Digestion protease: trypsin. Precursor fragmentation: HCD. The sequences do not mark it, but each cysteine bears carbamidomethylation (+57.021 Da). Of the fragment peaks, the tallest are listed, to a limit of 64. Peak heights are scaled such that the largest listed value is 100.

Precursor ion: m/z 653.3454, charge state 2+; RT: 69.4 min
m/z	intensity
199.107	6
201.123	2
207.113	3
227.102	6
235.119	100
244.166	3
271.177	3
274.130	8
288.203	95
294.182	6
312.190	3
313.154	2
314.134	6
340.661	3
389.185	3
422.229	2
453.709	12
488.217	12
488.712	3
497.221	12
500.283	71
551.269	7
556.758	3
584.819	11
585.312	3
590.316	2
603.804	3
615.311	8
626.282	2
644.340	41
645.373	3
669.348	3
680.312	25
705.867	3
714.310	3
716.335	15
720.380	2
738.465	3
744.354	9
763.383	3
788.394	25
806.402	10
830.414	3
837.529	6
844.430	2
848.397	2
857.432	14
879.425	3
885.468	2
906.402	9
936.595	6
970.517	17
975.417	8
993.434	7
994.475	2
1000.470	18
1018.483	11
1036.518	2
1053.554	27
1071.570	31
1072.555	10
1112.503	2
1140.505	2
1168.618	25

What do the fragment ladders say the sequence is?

The precursor is at m/z 653.3454, its charge is 2+, and its neutral mass is 1304.676 Da.

y series read C-terminus first; origin at water plus a proton (19.018):
y2 288.203: +269.185 = a gap that may be L/I + R (this step gives no order)
y4 500.283: +212.080 = a gap that may be D + P (this step gives no order)
y5 615.311: +115.028 = D
y6 744.354: +129.043 = tentatively E
y7 857.432: +113.078 = L/I
y8 970.517: +113.085 = L/I
y9 1071.570: +101.053 = T
y10 1168.618: +97.048 = P
From the end of the y ladder to the whole peptide (MH+): 137.07 = H

b ladder, starting at 1.007 for a proton, read from the N-terminus:
b2 235.119: +234.112 = a gap that may be A + Y, or F + S, or H + P (this step gives no order)
b? 806.402: +571.283 = unidentified residues
b? 1018.483: +212.081 = a gap that may be D + P (this step gives no order)
How far from the last b ion to MH+ minus water? 269.19 = a gap that may be L/I + R (this step gives no order)

Reading, N- to C-terminus: HPTLL{129.043}D{212.081}{269.185} (unresolved stretches are given as masses). Mass does not tell L from I, so L stands for either.

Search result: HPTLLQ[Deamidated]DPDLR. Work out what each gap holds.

Q[Deamidated] accounts for the 129.043 gap (calc. 129.043).
PD accounts for the 212.081 gap (calc. 212.080).
LR accounts for the 269.185 gap (calc. 269.185).
Its calculated mass is 1304.672 Da, and the precursor gives 1304.676.

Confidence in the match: 99%
What each peak is: 235.119: b2, 288.203: y2, 500.283: y4, 644.340: p-H2O++, 1071.570: y9, 1053.554: y9-H2O, 788.394: b7-H2O, 1168.618: y10, 1000.470: b9-H2O, 970.517: y8, 857.432: y7, 584.819: y10++, 1018.483: b9, 806.402: b7, 744.354: y6, 615.311: y5, 294.182: internal PTL-H2O, 199.107: internal PT, 669.348: internal PTLLQ[Deamidated]D, 312.190: internal PTL, 271.177: y2-NH3